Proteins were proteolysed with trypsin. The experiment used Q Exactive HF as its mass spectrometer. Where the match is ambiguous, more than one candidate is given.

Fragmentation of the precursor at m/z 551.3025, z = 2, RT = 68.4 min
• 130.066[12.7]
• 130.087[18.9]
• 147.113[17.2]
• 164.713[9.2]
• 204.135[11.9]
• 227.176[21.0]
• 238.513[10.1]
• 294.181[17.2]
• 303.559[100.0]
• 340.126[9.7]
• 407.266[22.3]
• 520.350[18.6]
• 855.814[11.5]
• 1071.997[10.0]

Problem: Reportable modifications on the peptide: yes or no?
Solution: Modified: yes (cyclisation to pyroglutamate on the N-terminus).

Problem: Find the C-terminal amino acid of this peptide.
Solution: Lysine, i.e. K.

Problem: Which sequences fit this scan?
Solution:
1. [-17.0265]-QNNEILLFK 99%

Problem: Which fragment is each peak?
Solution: y1 147.113 | y2 294.181 | y3 407.266 | y4 520.350 | b3 340.126 | y1-NH3 130.087

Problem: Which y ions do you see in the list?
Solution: y1, y2, y3 and y4.

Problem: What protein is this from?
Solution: Pentraxin family member (CRP, F6PZG1), residues 76 to 84.

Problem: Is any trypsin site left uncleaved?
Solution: Missed cleavages: none.